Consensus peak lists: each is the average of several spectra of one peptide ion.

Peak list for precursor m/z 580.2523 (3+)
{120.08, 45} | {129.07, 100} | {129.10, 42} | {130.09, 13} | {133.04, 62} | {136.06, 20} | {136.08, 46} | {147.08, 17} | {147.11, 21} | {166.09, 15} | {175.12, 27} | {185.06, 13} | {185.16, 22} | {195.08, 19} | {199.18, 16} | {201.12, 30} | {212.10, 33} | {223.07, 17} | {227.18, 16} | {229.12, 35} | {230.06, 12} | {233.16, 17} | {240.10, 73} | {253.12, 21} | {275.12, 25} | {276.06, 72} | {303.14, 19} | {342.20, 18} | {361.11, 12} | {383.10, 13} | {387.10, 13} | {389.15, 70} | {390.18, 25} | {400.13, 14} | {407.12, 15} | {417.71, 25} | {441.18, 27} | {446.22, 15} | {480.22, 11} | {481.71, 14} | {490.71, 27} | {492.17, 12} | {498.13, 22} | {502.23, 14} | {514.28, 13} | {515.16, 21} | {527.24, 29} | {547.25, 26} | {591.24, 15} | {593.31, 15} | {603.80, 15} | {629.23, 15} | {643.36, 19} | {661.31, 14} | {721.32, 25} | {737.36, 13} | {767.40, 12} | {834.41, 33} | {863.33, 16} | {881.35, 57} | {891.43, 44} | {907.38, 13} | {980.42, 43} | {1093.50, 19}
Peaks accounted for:
ion	m/z
y_1 +F	166.09
y_2 +S	253.12
y_3 +H	390.18
y_4 +H	527.24
y_6 +GH	721.32
y_7 +C[+57.0215]	881.35
y_7 2+	441.18
y_8 +V	980.42
y_8 2+	490.71
y_9 +L	1093.50
y_9 2+	547.25
y_10 2+ +L	603.80
y_11 2+ +D	661.31
y_7-H2O	863.33
y_8-H2O 2+	481.71
b_2-H2O	240.10
b_3-H2O	400.13
b_4-H2O	515.16
DLL internal	342.20
C[+57.0215]DL internal	389.15
C[+57.0215]GHH internal	492.17
C[+57.0215]DLL internal	502.23
imm. F	120.08
imm. C(cam)	133.04
Possible sequences:
- EQC[+57.0215]DLLVC[+57.0215]GHHHSF - 99%
Theoretical neutral mass: 1737.7352 Da | Explained intensity: 43% | Bonds covered: 10 of 13 | Protein match: Universal stress protein D (uspD, P0AAB8) | Location: 102-115

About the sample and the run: The sample originates from Escherichia coli. Spectra were acquired by HCD fragmentation.